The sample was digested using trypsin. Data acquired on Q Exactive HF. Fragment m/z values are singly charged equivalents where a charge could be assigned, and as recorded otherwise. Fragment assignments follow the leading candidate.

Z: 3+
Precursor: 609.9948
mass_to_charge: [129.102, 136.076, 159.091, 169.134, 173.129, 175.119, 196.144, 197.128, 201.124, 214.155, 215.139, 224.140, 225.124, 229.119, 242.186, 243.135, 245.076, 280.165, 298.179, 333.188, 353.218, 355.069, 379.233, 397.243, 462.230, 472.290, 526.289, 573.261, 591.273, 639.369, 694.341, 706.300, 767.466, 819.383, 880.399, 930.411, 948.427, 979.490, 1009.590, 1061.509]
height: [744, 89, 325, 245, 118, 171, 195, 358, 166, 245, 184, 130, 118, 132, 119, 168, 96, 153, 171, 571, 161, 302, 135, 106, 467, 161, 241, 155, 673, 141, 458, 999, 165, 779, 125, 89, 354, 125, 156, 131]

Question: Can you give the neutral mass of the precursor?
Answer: M = (m/z − 1.00728) × 3 = 1826.963 Da.

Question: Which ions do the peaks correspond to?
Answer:
internal PV-CO: 169.134
internal VT-CO: 173.129
y1: 175.119
internal PV: 197.128
internal VT: 201.124
internal EL-CO: 215.139
internal EL-H2O: 225.124
internal VE: 229.119
b2: 242.186
internal EL: 243.135
internal DE: 245.076
y3: 333.188
internal PVTV: 397.243
y4: 462.230
internal PVTVE: 526.289
y5-H2O: 573.261
y5: 591.273
internal PVTVEL: 639.369
y6: 706.300
b7: 767.466
y7: 819.383
y8-H2O: 930.411
y8: 948.427
b9: 1009.590
y9: 1061.509

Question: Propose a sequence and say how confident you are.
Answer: IKPVTVELELDEEGTR
Assignment confidence: 99%

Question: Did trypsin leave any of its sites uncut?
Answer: No missed sites.

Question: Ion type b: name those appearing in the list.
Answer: b2, b7 and b9.